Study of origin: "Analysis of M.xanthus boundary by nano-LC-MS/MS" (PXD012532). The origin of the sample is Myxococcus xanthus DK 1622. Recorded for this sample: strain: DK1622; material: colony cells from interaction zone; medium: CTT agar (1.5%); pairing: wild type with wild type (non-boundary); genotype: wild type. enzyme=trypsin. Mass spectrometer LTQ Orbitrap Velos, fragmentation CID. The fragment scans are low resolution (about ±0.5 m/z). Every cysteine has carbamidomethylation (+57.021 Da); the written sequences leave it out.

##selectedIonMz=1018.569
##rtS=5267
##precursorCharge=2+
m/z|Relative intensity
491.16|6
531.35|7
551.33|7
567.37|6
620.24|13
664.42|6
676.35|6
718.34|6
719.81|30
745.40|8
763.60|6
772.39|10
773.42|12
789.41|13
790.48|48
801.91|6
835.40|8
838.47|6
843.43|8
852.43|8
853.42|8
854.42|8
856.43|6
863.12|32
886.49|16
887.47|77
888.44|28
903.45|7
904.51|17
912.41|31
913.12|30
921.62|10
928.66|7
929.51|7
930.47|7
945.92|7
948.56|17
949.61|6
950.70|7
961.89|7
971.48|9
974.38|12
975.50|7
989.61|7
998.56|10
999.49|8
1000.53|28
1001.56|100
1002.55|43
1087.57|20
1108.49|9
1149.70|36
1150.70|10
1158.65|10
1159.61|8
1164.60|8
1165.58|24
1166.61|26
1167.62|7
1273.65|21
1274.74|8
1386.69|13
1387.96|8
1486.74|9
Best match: LVVPAAVLDAAEPAVESTQR
Reliability: high, 90%
Calculated monoisotopic mass: 2035.0950 Da
Intensity explained: 43%
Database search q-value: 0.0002
Protein match: Flagellar motor switch protein FliM (MXAN_2445, Q1D9K8)
Position in protein: 232-251
Taxon: Myxococcus xanthus
Annotated peaks: 491.16 y4 | 551.33 b6 | 620.24 y5 | 745.40 b8-H2O | 763.60 b8 | 772.39 y7-H2O | 773.42 y7-NH3 | 790.48 y7 | 863.12 y17++ | 887.47 y8 | 888.44 y8 iso1 | 912.41 y18++ | 921.62 a10 | 949.61 b10 | 998.56 y9-H2O | 1087.57 y10 | 1149.70 b12 | 1150.70 b12 iso1 | 1158.65 y11 | 1159.61 y11 iso1 | 1273.65 y12 | 1274.74 y12 iso1 | 1386.69 y13